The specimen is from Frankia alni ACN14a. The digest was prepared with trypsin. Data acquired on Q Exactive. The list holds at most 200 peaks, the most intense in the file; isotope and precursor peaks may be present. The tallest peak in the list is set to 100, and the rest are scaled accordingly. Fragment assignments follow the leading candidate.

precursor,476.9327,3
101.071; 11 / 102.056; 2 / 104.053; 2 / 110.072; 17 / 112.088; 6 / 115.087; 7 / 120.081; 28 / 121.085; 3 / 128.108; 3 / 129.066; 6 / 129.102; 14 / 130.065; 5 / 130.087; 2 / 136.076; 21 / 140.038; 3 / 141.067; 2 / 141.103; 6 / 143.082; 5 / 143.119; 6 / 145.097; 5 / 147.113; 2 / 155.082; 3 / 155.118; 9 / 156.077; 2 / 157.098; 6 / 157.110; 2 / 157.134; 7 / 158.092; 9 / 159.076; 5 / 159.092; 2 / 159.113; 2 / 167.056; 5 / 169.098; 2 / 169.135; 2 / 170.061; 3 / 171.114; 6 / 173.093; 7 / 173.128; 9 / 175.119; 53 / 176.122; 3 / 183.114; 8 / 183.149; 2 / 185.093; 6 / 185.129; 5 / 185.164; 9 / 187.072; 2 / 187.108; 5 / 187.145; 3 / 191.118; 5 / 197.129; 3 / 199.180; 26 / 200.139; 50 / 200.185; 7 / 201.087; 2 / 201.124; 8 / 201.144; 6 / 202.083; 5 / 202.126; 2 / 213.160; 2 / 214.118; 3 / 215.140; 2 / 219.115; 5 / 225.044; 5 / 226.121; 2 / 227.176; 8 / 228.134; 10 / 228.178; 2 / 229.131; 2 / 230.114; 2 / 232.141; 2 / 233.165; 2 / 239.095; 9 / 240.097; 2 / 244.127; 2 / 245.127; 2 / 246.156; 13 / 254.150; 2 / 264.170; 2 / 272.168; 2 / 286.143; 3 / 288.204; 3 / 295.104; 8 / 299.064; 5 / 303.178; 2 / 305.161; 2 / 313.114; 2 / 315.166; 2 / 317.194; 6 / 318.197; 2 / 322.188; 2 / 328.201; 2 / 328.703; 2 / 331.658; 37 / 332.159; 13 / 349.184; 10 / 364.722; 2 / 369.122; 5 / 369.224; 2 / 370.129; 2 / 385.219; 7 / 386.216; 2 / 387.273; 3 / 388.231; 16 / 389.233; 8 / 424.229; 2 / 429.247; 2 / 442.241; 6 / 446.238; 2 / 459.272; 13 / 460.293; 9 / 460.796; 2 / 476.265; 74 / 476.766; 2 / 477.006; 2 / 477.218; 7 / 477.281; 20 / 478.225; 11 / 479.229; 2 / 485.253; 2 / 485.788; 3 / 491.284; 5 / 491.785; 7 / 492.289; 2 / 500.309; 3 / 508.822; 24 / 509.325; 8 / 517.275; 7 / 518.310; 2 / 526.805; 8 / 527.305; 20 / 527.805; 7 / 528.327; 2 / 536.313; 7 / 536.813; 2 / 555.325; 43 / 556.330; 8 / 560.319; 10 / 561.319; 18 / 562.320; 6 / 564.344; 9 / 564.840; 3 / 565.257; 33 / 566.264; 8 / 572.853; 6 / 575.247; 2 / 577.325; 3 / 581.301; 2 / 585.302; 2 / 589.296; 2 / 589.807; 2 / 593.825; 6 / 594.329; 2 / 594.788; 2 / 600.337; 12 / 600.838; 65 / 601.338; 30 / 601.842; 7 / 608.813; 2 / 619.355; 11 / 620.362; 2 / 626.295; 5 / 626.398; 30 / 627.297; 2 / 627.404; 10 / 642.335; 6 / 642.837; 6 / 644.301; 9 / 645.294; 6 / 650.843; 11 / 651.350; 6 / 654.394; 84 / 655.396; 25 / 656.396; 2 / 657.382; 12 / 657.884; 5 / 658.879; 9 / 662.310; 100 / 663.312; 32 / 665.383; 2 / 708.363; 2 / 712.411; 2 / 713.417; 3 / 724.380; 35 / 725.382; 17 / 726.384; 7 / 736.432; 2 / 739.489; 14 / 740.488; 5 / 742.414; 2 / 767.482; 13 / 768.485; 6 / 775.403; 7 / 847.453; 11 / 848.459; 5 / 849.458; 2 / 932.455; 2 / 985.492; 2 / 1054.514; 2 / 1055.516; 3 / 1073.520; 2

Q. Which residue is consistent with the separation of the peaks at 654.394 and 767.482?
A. The gap equals 113.088 and corresponds to leucine or isoleucine (L/I), which has a residue mass of 113.084.

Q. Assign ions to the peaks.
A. 175.12 = y1 +R, 349.18 = y3 +SS, 565.26 = y5 +SE, 662.31 = y6 +P, 331.66 = y6++, 775.40 = y7 +I, 385.22 = b3 +RLD, 442.24 = b4 +G, 555.33 = b5 +I, 654.39 = b6 +V, 767.48 = b7 +I, 157.11 = y1-H2O, 158.09 = y1-NH3, 245.13 = y2-NH3, 644.30 = y6-H2O, 424.23 = b4-H2O, 626.40 = a6, 286.14 = LDG internal, 102.06 = Imm-E, 112.09 = Imm-R-NH3, 176.12 = y1 13C, 332.16 = y6++ 13C, 556.33 = b5 13C, 566.26 = y5 13C, 627.40 = a6 13C, 655.40 = b6 13C, 656.40 = b6 13C2, 663.31 = y6 13C, 768.49 = b7 13C

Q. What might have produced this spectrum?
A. RLDGIVIPSESSR, 99%

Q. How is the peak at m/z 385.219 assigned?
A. mz=385.219; ion=b3; description=the first 3 residues (RLD), charge 1+

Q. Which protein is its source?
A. Glycosyl transferase (FRAAL0025, Q0RUN1), residues 152 to 164.

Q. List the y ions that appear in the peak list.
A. y1, y3, y5, y6 and y7.

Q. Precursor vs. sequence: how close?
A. With a calculated m/z of 476.9317, the error comes to +2.1 ppm.